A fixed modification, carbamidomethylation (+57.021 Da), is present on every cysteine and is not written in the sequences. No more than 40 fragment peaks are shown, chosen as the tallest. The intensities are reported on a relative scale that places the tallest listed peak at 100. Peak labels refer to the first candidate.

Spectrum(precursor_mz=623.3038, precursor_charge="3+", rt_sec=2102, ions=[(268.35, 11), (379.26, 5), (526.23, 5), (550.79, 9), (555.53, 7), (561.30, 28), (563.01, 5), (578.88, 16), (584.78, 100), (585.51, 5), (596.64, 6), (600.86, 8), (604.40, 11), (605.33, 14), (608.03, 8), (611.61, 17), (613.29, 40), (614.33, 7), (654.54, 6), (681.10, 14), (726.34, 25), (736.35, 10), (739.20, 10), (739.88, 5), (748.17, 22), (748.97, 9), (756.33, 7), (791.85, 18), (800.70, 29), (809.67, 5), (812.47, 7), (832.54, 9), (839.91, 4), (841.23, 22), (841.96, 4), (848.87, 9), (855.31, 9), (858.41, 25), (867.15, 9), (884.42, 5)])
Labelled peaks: 268.35 (y2), 526.23 (y4), 613.29 (y5), 726.34 (y6), 855.31 (y7), 841.23 (y14²⁺), 584.78 (y15³⁺), 756.33 (b7), 736.35 (b13²⁺), 800.70 (b14²⁺), 858.41 (b15²⁺), 832.54 (y14-H2O²⁺), 604.40 (b6-H2O), 605.33 (b6-NH3), 791.85 (b14-H2O²⁺), 614.33 (y5 iso1)
Possible peptides:
* DAGEK(+6)DK(+6)EQELSEEDK(+6) (prob. 99%)
PTMs: a heavy SILAC label on K5, a heavy SILAC label on K7 and a heavy SILAC label on K16
Bonds covered: 10 of 15
Protein match: 26S proteasome non-ATPase regulatory subunit 2 (Psmd2, Q8VDM4)
Protein positions: 35-50
Protein's organism: Mus musculus
Stretches of unproven order: G3-K7, E8-Q9

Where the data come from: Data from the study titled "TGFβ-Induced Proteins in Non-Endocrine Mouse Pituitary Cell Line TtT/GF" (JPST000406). Sample: Mus musculus. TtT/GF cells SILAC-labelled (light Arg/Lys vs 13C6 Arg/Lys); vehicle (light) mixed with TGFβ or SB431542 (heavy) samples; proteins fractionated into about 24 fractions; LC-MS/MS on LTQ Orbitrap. Conditions of this sample: strain: TtT/GF; material: cultured cells; silac mix: vehicle (light) and SB431542 TGFβ receptor I inhibitor (heavy); fraction: fraction 1. Enzyme: trypsin. Spectra were acquired on LTQ Orbitrap. Low-resolution MS/MS; allow 0.5 m/z on fragment masses.